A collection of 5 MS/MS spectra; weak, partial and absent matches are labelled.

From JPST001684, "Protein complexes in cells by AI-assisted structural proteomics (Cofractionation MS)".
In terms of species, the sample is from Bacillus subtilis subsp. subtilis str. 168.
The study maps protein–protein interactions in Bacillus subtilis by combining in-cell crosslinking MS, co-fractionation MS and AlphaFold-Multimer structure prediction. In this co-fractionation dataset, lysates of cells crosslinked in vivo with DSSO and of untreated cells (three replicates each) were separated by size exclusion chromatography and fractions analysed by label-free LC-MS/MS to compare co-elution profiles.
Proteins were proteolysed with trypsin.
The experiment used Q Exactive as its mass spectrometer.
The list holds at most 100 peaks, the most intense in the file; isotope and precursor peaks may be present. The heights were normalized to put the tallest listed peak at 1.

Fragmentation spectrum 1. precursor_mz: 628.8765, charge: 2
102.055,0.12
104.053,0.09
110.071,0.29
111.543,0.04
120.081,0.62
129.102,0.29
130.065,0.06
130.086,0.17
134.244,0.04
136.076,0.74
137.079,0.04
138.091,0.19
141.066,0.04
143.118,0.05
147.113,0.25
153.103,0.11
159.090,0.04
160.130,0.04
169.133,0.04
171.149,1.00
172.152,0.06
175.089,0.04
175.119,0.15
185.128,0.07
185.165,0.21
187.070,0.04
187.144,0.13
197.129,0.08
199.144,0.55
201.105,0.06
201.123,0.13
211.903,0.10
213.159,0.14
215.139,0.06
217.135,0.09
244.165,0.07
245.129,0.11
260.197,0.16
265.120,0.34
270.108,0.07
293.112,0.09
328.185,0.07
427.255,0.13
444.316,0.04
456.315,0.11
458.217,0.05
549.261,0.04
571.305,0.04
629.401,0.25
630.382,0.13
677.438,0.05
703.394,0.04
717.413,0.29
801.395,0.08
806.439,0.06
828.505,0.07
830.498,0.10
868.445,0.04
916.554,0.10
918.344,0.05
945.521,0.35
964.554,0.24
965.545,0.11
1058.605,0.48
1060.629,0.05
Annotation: y1 at 147.113, y2 at 260.197, y4 at 444.316, y7 at 717.413, y8 at 830.498, y9 at 945.521, y10 at 1058.605, b2 at 199.144, b4 at 427.255, y1-H2O at 129.102, y1-NH3 at 130.086, a2 at 171.149, int VLD at 328.185, immonium E at 102.055, a2 iso1 at 172.152
Sequence: VVLDISGEALLK (very strong, 99%)
Calculated monoisotopic mass: 1255.7388 Da; Order not shown by the fragments: S6-E8, A9-L10

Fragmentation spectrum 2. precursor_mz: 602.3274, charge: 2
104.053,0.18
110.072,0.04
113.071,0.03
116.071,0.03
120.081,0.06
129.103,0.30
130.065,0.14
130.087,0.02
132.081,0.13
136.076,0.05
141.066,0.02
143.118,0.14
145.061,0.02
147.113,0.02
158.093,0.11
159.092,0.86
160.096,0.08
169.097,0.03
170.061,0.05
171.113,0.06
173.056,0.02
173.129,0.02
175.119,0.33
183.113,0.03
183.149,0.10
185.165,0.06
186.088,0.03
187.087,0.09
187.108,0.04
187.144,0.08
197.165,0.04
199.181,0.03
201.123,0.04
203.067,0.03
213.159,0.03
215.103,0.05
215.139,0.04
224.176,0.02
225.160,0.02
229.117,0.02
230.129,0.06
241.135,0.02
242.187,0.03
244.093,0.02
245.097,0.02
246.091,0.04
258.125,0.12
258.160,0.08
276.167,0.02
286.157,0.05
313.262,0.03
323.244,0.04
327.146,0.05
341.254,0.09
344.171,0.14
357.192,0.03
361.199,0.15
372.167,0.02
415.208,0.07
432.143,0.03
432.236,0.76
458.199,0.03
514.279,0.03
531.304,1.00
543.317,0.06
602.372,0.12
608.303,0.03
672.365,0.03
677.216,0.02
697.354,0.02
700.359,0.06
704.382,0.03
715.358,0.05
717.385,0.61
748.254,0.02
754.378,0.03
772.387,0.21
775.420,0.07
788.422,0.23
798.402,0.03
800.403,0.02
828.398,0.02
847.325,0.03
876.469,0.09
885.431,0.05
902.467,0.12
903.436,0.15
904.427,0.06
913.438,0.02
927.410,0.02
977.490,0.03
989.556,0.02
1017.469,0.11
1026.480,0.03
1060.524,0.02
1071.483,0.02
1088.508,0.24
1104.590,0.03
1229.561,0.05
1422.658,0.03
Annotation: y1 at 147.113, y6 at 704.382, y7 at 775.420, y8 at 876.469, y9 at 989.556, y10 at 1104.590, b2 at 215.103, y1-H2O at 129.103, y1-NH3 at 130.087, a2 at 187.108
Sequence: VDLTAELDLSK (strong, 90%)
Calculated monoisotopic mass: 1202.6394 Da; Order not shown by the fragments: E6-S10

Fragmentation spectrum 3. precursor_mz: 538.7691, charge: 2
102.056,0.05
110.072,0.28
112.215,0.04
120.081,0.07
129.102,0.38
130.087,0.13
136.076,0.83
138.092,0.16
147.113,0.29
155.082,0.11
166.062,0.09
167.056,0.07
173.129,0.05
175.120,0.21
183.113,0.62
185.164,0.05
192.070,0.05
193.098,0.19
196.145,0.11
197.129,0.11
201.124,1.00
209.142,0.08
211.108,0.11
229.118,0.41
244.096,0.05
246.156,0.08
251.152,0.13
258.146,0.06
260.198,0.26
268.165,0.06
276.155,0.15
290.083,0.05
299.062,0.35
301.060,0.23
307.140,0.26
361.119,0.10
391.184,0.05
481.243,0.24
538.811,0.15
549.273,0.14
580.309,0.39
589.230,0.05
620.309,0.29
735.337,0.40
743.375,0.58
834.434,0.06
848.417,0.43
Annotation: y1 at 147.113, y2 at 260.198, y4 at 549.273, y5 at 620.309, y6 at 735.337, y7 at 848.417, b2 at 229.118, y1-H2O at 129.102, y1-NH3 at 130.087, b2-H2O at 211.108, a1 at 102.056, a2 at 201.124, int DAC[+71.0371] at 361.119
Sequence: EVLDAC[+71.0371]DIK (strong, 90%)

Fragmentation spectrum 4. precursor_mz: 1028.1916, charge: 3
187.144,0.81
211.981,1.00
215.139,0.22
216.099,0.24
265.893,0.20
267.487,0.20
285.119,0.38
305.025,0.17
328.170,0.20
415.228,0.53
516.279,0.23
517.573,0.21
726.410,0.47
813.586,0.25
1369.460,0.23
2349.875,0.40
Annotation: y4 at 415.228, y5 at 516.279, y7 at 726.410, b2 at 215.139, a2 at 187.144, int MVP at 328.170
Sequence: TLSQSLPDYMVPAHLIQM(+15.99)DSLPLTPNGK (weak, 45%); or TLSQSLPDYM(+15.99)VPAHLIQMDSLPLTPNGK (very weak, 15%)

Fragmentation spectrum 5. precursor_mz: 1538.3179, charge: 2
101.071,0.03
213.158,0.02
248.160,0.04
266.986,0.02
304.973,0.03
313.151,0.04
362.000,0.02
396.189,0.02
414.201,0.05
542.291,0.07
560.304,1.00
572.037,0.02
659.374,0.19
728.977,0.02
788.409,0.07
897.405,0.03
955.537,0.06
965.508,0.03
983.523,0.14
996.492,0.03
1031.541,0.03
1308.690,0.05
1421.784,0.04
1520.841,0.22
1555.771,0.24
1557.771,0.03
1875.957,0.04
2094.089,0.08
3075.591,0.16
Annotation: y2 at 248.160, y5 at 560.304, y6 at 659.374, y7 at 788.409, y14 at 1555.771, b2 at 213.158, b9 at 983.523, b12 at 1308.690, b13 at 1421.784, b14 at 1520.841, b17 at 1875.957, y5-H2O at 542.291, b9-H2O at 965.508, a9 at 955.537, int PSQ at 313.151, immonium Q at 101.071
Sequence: LVLNVGYSHPVEIVPEEGIEIEVPSQTK (strong, 90%)
Calculated monoisotopic mass: 3074.6176 Da; Order not shown by the fragments: L1-V2, L3-H9, P10-E12, P15-E17, G18-I21, P24-Q26, T27-K28